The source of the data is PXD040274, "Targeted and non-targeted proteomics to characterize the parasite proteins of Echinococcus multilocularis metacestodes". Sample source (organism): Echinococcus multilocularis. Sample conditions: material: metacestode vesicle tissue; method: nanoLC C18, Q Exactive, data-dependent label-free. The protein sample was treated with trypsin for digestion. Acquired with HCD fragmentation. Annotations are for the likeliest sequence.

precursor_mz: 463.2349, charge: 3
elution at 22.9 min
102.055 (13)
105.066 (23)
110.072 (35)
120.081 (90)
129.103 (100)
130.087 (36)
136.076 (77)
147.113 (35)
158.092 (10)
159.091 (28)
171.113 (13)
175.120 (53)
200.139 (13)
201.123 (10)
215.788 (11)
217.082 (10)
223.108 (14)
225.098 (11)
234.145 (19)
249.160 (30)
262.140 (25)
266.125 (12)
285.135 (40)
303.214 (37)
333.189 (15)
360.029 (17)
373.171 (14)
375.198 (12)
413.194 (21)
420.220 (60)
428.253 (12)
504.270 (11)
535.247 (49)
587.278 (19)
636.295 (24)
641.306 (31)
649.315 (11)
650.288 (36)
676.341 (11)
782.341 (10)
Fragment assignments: y1 +K 147.113, y2 +D 262.140, y4 +LE 504.270, y6 +DY 782.341, b2++ +KW 158.092, y1-H2O 129.103, y1-NH3 130.087, y3-H2O 373.171, y5-H2O 649.315, imm E 102.055, imm Y 136.076, imm W 159.091
Interpretation: KWYKDYLEDK
Confidence: 0.99
Other contenders: n/a
Molecular formula: C66H94N14O19
Theoretical neutral mass: 1386.6820 Da
Taxon: Echinococcus multilocularis
Order not shown by the fragments: K1-W2, Y3-K4, D5-Y6, L7-E8